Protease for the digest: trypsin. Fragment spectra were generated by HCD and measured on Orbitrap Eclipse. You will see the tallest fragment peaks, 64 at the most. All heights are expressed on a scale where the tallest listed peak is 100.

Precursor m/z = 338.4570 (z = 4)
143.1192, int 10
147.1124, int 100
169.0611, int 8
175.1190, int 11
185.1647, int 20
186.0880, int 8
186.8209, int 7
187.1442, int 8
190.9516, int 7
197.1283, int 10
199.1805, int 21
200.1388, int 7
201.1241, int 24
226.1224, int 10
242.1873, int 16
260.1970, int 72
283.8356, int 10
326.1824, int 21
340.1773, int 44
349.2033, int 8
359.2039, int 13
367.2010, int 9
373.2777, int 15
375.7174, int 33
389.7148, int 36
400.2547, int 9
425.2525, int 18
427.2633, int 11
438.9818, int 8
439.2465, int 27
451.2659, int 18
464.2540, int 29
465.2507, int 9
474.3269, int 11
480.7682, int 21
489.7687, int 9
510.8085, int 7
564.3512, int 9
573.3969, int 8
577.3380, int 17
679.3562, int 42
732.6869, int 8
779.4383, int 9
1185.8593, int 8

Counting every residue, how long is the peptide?
It has 12 residues.

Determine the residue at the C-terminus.
K, lysine.

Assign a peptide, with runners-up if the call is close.
ANKLDHVVTIIK [0.99]

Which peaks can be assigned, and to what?
y1+ 147.1124
b2-NH3+ 169.0611
b2+ 186.0880
y3++ 187.1442
internal-VT 201.1241
y2-H2O+ 242.1873
y2+ 260.1970
b6++ 340.1773
y3+ 373.2777
b7++ 389.7148
b4+ 427.2633
b8++ 439.2465
y4+ 474.3269
b9-H2O++ 480.7682
b9++ 489.7687
y9-NH3++ 510.8085
y5+ 573.3969
b6+ 679.3562